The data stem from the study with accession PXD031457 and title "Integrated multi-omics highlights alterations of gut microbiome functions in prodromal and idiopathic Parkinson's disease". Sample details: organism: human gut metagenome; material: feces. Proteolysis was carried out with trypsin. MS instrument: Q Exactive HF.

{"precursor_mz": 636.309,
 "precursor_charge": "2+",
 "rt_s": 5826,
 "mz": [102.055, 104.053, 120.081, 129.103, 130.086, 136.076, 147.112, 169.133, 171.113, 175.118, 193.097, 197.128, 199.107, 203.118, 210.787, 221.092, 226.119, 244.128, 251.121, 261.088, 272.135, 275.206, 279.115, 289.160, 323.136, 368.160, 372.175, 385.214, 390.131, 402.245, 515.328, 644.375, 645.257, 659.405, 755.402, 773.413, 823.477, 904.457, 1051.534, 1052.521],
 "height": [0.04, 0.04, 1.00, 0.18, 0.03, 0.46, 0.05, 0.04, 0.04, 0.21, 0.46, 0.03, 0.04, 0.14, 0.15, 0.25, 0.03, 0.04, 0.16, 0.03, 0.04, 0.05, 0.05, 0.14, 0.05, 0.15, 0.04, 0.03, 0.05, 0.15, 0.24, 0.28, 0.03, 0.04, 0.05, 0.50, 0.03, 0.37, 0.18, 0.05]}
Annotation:
175.12  y1+ +R
289.16  y2+ +N
402.25  y3+ +I
515.33  y4+ +L
644.38  y5+ +E
773.41  y6+ +E
904.46  y7+ +M
221.09  b2+ +GY
368.16  b3+ +F
272.14  y2-NH3+
755.40  y6-H2O+
193.10  a2+
251.12  int FM-CO
261.09  int ME
279.12  int FM
372.18  int EEL
390.13  int MEE
102.06  imm E
104.05  imm M
120.08  imm F
136.08  imm Y
Candidates: {"GYFMEELINR": 0.99}
Modifications: none; Formula: C57H86N14O17S; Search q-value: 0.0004